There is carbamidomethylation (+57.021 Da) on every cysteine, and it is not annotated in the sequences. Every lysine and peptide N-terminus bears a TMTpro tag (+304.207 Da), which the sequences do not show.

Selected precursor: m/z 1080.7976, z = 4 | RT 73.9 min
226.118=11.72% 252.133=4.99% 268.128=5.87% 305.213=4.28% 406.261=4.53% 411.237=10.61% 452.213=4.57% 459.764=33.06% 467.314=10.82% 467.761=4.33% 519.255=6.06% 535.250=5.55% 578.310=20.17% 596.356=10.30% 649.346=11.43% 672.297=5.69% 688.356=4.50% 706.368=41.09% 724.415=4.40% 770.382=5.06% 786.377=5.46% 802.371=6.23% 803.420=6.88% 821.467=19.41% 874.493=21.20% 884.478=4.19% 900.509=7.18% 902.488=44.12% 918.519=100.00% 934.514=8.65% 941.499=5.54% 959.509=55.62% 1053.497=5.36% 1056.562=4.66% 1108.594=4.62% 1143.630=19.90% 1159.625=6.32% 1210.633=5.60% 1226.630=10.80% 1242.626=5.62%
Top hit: unknown
Neutral mass: 4319.161 Da

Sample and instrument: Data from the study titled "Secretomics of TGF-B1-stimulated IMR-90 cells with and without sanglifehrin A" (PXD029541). Sampled organism(s): Homo sapiens. Sample conditions: strain: IMR-90; material: lung fibroblast culture supernatant (secretome); method: TMT multiplexed, Orbitrap Fusion Lumos; extract: tryptic peptides. Proteolysis was carried out with trypsin.